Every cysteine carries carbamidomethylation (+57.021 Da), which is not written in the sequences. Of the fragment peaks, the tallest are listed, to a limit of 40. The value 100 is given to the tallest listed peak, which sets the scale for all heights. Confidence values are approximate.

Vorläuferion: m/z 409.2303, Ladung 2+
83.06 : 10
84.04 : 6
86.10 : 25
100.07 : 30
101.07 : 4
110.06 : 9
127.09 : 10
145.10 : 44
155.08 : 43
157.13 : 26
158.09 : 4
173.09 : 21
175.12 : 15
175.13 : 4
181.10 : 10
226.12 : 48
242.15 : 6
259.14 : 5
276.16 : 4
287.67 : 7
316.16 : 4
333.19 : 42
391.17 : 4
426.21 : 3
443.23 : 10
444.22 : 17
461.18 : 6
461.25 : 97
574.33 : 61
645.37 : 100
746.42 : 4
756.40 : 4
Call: ATAIQGTR
Assignment confidence: near certain, 99%
Lower-ranked matches: -
Mods: none
Molecular formula: C33H60N12O12
Calculated mass: 816.4454 Da
Error: +0.8 ppm
Matched intensity: 83%
Bonds covered: 7 of 7
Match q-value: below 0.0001
Taxon: Pisum sativum
Observed mass: 816.446 Da
Order not shown by the fragments: none
Peak assignments:
imm(Q-NH3)	84.04
imm(L/I)	86.10
imm(Q)	101.07
a2	145.10
b2-H2O	155.08
y1-NH3	158.09
b2	173.09
y1	175.12
b3-H2O	226.12
internal-IQ	242.15
y2-NH3	259.14
y2	276.16
y5^2	287.67
y3-NH3	316.16
y3	333.19
y4-H2O	443.23
y4-NH3	444.22
y4	461.25
y5	574.33
y6	645.37
y7	746.42

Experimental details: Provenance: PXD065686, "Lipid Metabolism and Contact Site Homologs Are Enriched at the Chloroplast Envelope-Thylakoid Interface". The sample was obtained from Lathyrus oleraceus. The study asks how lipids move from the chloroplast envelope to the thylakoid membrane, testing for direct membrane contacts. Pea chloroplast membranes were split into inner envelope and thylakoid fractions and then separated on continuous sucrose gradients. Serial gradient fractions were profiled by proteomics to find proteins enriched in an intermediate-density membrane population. The digest was prepared with trypsin. Measured on Orbitrap Eclipse.